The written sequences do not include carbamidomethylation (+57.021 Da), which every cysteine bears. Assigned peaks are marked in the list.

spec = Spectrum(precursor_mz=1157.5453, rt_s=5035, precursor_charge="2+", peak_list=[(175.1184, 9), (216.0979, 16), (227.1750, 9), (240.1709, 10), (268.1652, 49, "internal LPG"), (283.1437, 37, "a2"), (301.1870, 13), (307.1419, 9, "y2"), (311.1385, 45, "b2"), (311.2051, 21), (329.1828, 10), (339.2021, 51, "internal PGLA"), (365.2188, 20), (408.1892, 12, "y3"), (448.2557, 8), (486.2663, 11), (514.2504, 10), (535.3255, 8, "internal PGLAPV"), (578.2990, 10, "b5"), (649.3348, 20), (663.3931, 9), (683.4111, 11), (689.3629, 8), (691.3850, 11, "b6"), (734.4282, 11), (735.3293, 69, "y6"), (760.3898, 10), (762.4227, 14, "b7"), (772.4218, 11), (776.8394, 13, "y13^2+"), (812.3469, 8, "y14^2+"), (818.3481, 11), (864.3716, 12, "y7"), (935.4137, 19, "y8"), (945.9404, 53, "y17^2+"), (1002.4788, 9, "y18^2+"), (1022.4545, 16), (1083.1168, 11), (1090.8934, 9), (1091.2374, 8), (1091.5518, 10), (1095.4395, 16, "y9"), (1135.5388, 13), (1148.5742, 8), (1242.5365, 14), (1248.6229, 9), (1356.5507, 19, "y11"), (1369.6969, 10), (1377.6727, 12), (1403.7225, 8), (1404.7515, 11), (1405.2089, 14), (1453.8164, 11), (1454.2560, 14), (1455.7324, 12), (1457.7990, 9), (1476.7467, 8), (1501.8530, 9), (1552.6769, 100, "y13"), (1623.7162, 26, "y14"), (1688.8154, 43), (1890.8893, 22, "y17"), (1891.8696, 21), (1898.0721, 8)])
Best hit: FYLPGLAPVNFCAEPTETCK
Est. probability: 99%
Modified residues: only the fixed ones
Formula: C105H156N24O31S2
Precursor mass error: -2.1 ppm
Observed mass: 2313.076 Da
Cleavage: one end was not made by the enzyme

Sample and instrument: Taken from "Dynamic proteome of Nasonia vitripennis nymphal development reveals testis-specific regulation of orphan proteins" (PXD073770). Source organism: Nasonia vitripennis. The protease here was trypsin. Acquisition was done on Q Exactive HF.